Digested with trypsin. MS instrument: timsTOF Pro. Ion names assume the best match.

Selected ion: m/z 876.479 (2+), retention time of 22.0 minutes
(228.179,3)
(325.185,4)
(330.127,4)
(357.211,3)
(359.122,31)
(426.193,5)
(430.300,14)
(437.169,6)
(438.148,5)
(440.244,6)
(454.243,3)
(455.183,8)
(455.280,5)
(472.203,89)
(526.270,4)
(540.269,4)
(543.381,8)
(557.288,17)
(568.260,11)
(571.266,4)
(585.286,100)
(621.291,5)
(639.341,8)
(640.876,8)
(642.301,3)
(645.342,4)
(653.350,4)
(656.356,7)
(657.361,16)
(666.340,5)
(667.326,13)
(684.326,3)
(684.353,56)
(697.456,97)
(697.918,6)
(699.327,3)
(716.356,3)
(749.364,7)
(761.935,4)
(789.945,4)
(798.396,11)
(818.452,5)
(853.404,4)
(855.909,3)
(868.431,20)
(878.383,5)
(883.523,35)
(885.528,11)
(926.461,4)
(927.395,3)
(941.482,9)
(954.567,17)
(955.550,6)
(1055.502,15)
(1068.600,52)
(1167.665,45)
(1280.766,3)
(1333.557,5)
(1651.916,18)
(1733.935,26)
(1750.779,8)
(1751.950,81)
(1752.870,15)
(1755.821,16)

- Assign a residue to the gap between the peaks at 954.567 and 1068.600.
  With a residue mass of 114.043, asparagine (N) matches the gap of 114.033.

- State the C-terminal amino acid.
  Lysine (K).

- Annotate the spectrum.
  int. PGIG: 325.185
b3: 359.122
y4: 430.300
b4-NH3: 455.183
b4: 472.203
y5: 543.381
a5: 557.288
b5-NH3: 568.260
b5: 585.286
y13++: 640.876
a6: 656.356
b6-H2O: 666.340
b6-NH3: 667.326
b6: 684.353
y7: 697.456
y15++: 761.935
b7: 798.396
y9: 883.523
b9: 926.461
y10: 954.567
b10: 1055.502
y11: 1068.600
y12: 1167.665
y13: 1280.766
prec: 1751.950

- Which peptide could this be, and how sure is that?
  NDELLVNAGEPGIGLLK - 99%

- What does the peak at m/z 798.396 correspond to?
  m/z 798.396 is identified as b7, representing the first 7 residues (NDELLVN), charge 1+.

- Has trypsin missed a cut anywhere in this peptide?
  No missed cleavages.